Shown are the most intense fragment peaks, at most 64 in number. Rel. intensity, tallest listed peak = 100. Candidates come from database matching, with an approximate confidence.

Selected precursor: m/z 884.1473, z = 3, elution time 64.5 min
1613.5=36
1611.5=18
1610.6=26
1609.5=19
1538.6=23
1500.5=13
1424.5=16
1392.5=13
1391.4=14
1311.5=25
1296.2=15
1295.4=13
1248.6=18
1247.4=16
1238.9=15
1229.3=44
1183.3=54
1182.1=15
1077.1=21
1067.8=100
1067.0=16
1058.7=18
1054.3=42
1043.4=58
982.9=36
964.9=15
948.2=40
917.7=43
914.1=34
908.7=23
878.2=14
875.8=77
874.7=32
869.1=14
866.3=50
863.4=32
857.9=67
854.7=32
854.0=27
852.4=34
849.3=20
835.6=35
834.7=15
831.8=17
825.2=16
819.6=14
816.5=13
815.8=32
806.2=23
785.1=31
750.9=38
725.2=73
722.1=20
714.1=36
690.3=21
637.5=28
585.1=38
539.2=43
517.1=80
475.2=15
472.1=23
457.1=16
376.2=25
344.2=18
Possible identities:
1) [TMT6plex]-NC[Carbamidomethyl]FALLTTPETK[TMT6plex]PSDTQIR (0.99)
Modified residues: a TMT 6/10/11-plex tag on the N-terminus, carbamidomethylation on C2 and a TMT 6/10/11-plex tag on K12
Chemical formula: C110[13C]8H194N28[15N]2O36S
Mass error: -0.0 ppm
Bonds covered: 10 of 18
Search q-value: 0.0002
Protein: Vacuolar protein sorting 13D (Vps13d, B1ART2)
Organism: Mus musculus
Precursor neutral mass: 2649.420 Da
Stretches of unproven order: C2-A4, E10-K12, P13-D15, T16-Q17
Annotation:
1613.5=36 = unassigned
1611.5=18 = unassigned
1610.6=26 = unassigned
1609.5=19 = unassigned
1538.6=23 = unassigned
1500.5=13 = y11
1424.5=16 = unassigned
1392.5=13 = unassigned
1391.4=14 = unassigned
1311.5=25 = unassigned
1296.2=15 = unassigned
1295.4=13 = unassigned
1248.6=18 = unassigned
1247.4=16 = b9
1238.9=15 = b18++
1229.3=44 = unassigned
1183.3=54 = unassigned
1182.1=15 = b17++
1077.1=21 = unassigned
1067.8=100 = b15++
1067.0=16 = unassigned
1058.7=18 = unassigned
1054.3=42 = unassigned
1043.4=58 = unassigned
982.9=36 = unassigned
964.9=15 = y15++
948.2=40 = b6
917.7=43 = b12++
914.1=34 = unassigned
908.7=23 = y14++
878.2=14 = p-H2O+++
875.8=77 = unassigned
874.7=32 = unassigned
869.1=14 = unassigned
866.3=50 = unassigned
863.4=32 = unassigned
857.9=67 = unassigned
854.7=32 = unassigned
854.0=27 = unassigned
852.4=34 = y13++
849.3=20 = unassigned
835.6=35 = unassigned
834.7=15 = unassigned
831.8=17 = unassigned
825.2=16 = unassigned
819.6=14 = unassigned
816.5=13 = y7
815.8=32 = unassigned
806.2=23 = unassigned
785.1=31 = unassigned
750.9=38 = y11++
725.2=73 = unassigned
722.1=20 = b4
714.1=36 = unassigned
690.3=21 = unassigned
637.5=28 = y9++ or y15-H2O+++
585.1=38 = unassigned
539.2=43 = unassigned
517.1=80 = y4
475.2=15 = unassigned
472.1=23 = unassigned
457.1=16 = unassigned
376.2=25 = unassigned
344.2=18 = b1

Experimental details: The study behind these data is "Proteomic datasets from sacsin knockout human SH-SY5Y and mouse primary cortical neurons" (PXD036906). Species sampled: Mus musculus. Proteins were proteolysed with trypsin. Frag. method: CID. Expect fragment mass errors of up to 0.5 m/z.